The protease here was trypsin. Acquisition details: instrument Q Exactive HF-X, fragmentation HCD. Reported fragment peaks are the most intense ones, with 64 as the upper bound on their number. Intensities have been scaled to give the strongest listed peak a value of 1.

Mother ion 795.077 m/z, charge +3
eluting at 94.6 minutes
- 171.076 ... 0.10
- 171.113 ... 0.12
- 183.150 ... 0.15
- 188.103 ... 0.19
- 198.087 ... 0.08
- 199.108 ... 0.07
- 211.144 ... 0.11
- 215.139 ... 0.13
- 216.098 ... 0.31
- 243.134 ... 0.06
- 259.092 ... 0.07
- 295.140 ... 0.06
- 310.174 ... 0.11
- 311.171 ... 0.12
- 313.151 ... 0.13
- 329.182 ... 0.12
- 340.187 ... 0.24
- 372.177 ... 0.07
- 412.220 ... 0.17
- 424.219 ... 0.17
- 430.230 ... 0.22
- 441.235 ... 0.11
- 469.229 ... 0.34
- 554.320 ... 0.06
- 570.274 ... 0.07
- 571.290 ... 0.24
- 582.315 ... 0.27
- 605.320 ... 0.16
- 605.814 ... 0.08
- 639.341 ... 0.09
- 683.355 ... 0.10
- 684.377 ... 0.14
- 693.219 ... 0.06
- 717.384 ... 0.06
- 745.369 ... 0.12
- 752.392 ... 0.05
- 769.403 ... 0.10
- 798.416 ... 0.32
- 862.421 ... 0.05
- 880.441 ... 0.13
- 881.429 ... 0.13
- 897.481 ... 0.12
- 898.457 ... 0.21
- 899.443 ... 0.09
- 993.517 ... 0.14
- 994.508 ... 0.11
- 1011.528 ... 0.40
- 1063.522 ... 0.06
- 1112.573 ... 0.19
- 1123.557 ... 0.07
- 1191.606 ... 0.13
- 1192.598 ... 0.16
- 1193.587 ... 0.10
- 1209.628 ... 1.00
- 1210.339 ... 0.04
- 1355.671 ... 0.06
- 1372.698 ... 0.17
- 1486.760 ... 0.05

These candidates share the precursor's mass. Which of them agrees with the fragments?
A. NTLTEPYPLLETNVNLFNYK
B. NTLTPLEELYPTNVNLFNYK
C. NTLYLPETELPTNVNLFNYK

Selected: B, NTLTPLEELYPTNVNLFNYK. How many b and y ions match? 13 for A, 17 for B and 14 for C.

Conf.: near certain
Annotation: 310.174 y(2), 424.219 y(3), 571.290 y(4), 684.377 y(5), 798.416 y(6), 897.481 y(7), 1112.573 y(9), 1209.628 y(10), 605.320 y(10)(2+), 216.098 b(2), 329.182 b(3), 430.230 b(4), 769.403 b(7), 898.457 b(8), 1011.528 b(9), 1372.698 b(12), 1486.760 b(13), 1191.606 y(10)-18, 1192.598 y(10)-17, 198.087 b(2)-18, 311.171 b(3)-18, 412.220 b(4)-18, 752.392 b(7)-17, 880.441 b(8)-18, 881.429 b(8)-17, 993.517 b(9)-18, 994.508 b(9)-17, 1355.671 b(12)-17, 188.103 a(2), 171.113 int(TP-28), 183.150 int(PL-28), 199.108 int(TP), 211.144 int(PL), 215.139 int(TL), 243.134 int(LE), 259.092 int(EE), 295.140 int(PTN-18), 313.151 int(PTN), 340.187 int(PLE), 372.177 int(LEE), 441.235 int(TPLE), 469.229 int(PLEE), 582.315 int(PLEEL)